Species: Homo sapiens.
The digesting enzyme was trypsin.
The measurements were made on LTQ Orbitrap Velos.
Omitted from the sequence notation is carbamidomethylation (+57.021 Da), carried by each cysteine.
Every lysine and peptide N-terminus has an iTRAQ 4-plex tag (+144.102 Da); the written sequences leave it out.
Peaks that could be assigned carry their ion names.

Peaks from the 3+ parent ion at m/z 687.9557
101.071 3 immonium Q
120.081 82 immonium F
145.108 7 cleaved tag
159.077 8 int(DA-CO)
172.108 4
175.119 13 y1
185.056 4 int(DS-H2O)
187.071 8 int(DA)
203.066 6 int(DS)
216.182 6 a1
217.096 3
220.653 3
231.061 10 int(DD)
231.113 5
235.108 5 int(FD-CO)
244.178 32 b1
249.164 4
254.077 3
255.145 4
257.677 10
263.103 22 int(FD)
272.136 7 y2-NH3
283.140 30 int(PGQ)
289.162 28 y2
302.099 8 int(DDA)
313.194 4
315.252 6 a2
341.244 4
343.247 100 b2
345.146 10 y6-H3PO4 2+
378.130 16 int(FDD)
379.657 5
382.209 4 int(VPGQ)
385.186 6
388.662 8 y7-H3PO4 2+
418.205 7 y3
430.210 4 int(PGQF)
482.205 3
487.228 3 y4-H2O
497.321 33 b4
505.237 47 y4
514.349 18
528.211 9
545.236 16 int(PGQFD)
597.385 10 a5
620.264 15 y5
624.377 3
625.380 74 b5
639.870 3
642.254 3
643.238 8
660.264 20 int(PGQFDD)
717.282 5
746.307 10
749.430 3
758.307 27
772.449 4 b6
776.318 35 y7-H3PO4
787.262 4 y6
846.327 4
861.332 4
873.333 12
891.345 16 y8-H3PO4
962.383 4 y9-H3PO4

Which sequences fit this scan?
- VVPGQFDDADSS[+79.9663]DSENR (good, 90%)
- VVPGQFDDADS[+79.9663]SDSENR (speculative, 10%)
The site of the modification is ambiguous.

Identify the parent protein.
Serine/threonine-protein kinase RIO1 (RIOK1, Q9BRS2), residues 11 to 27.

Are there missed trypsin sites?
None were missed.

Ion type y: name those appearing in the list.
y1, y2, y3, y4, y5 and y6.